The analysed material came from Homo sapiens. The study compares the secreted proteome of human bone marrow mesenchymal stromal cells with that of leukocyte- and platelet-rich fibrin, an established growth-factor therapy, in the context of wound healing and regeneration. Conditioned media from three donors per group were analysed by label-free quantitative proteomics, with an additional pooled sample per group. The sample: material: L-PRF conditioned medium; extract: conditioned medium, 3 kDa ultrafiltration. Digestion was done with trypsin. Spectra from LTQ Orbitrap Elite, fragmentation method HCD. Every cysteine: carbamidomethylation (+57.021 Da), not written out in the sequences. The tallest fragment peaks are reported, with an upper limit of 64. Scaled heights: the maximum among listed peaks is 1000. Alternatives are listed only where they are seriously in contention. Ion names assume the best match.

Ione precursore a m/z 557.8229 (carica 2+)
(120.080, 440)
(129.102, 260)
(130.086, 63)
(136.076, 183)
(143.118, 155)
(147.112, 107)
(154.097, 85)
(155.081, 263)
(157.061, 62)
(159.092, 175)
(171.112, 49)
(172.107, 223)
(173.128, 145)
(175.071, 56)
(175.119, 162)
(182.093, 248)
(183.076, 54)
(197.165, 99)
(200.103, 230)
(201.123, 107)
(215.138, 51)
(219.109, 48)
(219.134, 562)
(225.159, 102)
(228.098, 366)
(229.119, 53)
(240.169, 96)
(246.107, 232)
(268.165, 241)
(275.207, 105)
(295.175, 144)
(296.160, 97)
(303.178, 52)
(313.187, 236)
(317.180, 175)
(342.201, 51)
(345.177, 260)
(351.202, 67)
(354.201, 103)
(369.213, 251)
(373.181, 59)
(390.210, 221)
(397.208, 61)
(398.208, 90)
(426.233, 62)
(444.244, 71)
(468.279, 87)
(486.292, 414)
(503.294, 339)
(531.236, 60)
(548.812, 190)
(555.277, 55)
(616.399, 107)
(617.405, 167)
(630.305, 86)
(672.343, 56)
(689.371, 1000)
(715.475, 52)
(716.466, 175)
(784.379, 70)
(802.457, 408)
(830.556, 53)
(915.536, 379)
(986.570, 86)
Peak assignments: 175.119 is y1 | 303.178 is y2 | 390.210 is y3 | 503.294 is y4 | 689.371 is y5 | 802.457 is y6 | 915.536 is y7 | 986.570 is y8 | 200.103 is b2 | 313.187 is b3 | 373.181 is y3-NH3 | 672.343 is y5-NH3 | 182.093 is b2-H2O | 183.076 is b2-NH3 | 295.175 is b3-H2O | 296.160 is b3-NH3 | 172.107 is a2 | 548.812 is prec-H2O²⁺ | 173.128 is LS-CO internal | 201.123 is LS internal | 159.092 is imm. W
Assignment: QALIWLSQR
Certainty: 0.99
Molecular formula: C51H83N15O13
Theoretical neutral mass: 1113.6295 Da
Error: +1.6 ppm
Matched intensity: 43%
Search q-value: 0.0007
Protein: Alpha-2-macroglobulin (A2M, P01023)
Protein positions: 1065-1073
Cleavage: one end was not made by the enzyme
Residues whose order the peaks leave open: none